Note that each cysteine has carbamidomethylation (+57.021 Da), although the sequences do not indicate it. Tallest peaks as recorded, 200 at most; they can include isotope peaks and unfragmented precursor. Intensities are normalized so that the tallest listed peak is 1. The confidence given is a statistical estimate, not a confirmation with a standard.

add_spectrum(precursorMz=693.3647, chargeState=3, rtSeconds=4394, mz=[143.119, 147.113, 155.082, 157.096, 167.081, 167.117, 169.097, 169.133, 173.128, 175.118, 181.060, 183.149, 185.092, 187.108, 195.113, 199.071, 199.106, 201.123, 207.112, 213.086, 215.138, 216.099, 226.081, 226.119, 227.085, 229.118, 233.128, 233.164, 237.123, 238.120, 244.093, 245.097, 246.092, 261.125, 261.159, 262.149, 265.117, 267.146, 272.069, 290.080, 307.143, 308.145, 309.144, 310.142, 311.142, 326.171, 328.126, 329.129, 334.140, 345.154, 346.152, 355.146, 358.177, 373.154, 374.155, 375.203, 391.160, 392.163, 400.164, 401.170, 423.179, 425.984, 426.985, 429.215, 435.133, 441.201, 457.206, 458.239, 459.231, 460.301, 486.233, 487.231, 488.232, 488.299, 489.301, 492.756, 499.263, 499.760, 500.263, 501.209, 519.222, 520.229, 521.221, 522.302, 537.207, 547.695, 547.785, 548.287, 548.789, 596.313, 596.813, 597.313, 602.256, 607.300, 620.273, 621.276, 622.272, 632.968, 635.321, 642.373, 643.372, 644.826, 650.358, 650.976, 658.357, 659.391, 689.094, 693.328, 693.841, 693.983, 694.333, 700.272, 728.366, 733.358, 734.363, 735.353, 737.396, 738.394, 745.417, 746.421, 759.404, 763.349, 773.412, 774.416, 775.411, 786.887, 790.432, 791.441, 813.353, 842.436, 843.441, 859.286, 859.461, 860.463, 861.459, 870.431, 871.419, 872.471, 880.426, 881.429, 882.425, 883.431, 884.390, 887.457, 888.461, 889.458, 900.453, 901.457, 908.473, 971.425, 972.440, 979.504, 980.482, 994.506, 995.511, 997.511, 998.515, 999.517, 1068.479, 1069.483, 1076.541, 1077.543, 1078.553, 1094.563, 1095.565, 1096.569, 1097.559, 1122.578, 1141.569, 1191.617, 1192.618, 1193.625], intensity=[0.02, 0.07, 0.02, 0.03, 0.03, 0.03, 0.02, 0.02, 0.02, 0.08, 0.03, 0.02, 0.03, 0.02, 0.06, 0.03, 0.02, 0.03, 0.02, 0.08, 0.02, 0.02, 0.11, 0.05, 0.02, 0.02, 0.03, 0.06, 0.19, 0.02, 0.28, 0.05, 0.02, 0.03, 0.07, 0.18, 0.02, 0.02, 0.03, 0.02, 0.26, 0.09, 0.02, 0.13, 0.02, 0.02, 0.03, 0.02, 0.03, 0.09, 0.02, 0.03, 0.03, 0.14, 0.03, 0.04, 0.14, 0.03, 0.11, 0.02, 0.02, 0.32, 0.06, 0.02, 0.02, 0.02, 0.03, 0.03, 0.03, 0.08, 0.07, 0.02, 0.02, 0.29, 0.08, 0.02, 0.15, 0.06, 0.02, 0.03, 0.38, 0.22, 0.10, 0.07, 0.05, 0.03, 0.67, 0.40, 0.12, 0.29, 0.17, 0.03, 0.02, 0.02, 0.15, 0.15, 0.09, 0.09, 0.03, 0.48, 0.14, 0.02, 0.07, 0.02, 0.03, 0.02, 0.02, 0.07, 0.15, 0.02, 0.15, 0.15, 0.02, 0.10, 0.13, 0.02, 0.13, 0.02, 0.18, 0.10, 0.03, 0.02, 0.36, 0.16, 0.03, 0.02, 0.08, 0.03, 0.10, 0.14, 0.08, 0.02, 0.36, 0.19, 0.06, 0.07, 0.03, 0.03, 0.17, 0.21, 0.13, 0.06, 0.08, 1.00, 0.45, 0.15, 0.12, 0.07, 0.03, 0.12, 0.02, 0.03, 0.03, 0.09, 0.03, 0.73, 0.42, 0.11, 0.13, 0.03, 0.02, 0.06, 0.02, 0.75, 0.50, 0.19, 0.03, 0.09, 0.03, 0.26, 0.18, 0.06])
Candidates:
* RAFLPGMNPPPYSQFLSR - highly likely
Elemental formula: C96H144N26O24S
Theoretical neutral mass: 2077.0568 Da
Explained intensity: 60%
Bond coverage: 12 of 17
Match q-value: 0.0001
Source protein: Fibroblast growth factor 23 (FGF23, Q9GZV9)
Organism: Homo sapiens
Observed mass: 2077.072 Da
Order not shown by the fragments: R1-L4, P5-G6, F15-L16
Ions assigned: 887.46 b8+, 1094.56 y9+, 997.51 y8+, 547.79 y9++, 1095.57 y9+ isotope, 642.37 b6+, 888.46 b8+ isotope, 998.52 y8+ isotope, 548.29 y9++ isotope, 859.46 a8+, 773.41 b7+, 488.30 b4+, 596.31 y10++, 1191.62 y10+, 1096.57 y9+ 2nd isotope, 860.46 a8+ isotope, 262.15 y2+, 745.42 a7+, 1192.62 y10+ isotope, 596.81 y10++ isotope, 774.42 b7+ isotope, 889.46 b8+ 2nd isotope, 499.26 y8++, 643.37 b6+ isotope, 737.40 y6+, 900.45 y7+, 548.79 y9++ 2nd isotope, 999.52 y8+ 2nd isotope, 400.16 int PGMN, 746.42 a7+ isotope, 460.30 a4+, 175.12 y1+, 489.30 b4+ isotope, 870.43 b8-NH3+, 522.30 y4+, 650.36 y5+, 901.46 y7+ isotope, 261.16 int FL, 1077.54 y9-NH3+, 195.11 int PP, 233.16 int FL-CO, 499.76 y8++ isotope, 861.46 a8+ 2nd isotope, 1193.63 y10+ 2nd isotope, 597.31 y10++ 2nd isotope, 167.12 int PP-CO, 201.12 int LS, 358.18 int PPY, 979.50 y8-H2O+, 980.48 y8-NH3+, 261.13 int PY, 233.13 int PY-CO, 1078.55 y9-NH3+ isotope, 738.39 y6+ isotope, 786.89 y14-H2O++, 246.09 int MN, 492.76 b9++, 401.17 int PGMN isotope, 155.08 int PG, 500.26 y8++ 2nd isotope, 644.83 y11-NH3++, 216.10 int SQ, 173.13 int LS-CO
Probably co-isolated: ENFLFLTPDCK (2+, m/z 692.34): 147.11 y1+, 244.09 b2+, 307.14 y2+, 391.16 b3+, 519.22 y4+, 620.27 y5+, 733.36 y6+, 880.43 y7+

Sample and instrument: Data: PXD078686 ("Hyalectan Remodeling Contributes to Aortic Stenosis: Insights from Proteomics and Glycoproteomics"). The sample derives from Homo sapiens. The peptides result from digestion with trypsin. The instrument was Q Exactive HF, and the fragmentation method was HCD.